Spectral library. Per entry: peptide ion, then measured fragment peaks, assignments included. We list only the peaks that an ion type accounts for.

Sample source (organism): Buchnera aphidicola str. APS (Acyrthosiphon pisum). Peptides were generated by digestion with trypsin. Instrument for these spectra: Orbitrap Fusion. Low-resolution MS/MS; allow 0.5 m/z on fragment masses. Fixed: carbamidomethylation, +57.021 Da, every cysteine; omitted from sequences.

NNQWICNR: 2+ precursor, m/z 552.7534
mass: 175.2 rel: 37 label: y1, mass: 212.1 rel: 33 label: b2-NH3, mass: 229.1 rel: 32 label: b2, mass: 340.2 rel: 22 label: b3-NH3, mass: 357.3 rel: 34 label: b3
mass: 432.2 rel: 40 label: y3-NH3, mass: 449.2 rel: 68 label: y3, mass: 545.4 rel: 25 label: y4-NH3, mass: 562.3 rel: 95 label: y4, mass: 748.4 rel: 100 label: y5
mass: 749.4 rel: 28 label: y5 M+1, mass: 859.4 rel: 21 label: y6-NH3, mass: 876.5 rel: 67 label: y6, mass: 877.5 rel: 27 label: y6 M+1
Confidence: confident, 99%